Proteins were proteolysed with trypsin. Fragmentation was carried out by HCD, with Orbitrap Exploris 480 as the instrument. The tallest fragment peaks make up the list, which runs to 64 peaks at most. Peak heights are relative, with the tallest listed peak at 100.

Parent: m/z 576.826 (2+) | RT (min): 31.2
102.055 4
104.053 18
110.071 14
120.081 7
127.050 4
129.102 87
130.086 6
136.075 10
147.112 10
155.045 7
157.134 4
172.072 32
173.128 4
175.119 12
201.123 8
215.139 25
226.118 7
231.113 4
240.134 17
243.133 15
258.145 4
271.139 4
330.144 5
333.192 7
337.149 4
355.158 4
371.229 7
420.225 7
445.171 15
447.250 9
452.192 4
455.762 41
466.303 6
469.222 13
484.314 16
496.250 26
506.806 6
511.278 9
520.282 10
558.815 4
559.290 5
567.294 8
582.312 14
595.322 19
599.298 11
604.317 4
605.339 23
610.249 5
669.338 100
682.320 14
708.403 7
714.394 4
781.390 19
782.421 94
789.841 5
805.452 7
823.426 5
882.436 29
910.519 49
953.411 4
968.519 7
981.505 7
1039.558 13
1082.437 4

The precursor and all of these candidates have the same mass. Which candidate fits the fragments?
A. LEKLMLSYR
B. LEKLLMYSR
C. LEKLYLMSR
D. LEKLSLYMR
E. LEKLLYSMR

(D)
The b and y ions that match come to 10 for A, 10 for B, 10 for C, 12 for D and 10 for E.

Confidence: 0.99
Ions assigned:
102.055  immonium E
104.053  immonium M
136.075  immonium Y
173.128  internal LS-CO
175.119  y1
201.123  internal LS
215.139  a2
240.134  internal EK-H2O
243.133  b2
258.145  internal EK
371.229  b3
447.250  y7-NH3++
452.192  y3-NH3
455.762  y7++
466.303  b4-H2O
469.222  y3
484.314  b4
511.278  y8-H2O++
520.282  y8++
582.312  y4
669.338  y5
782.421  y6
910.519  y7
1039.558  y8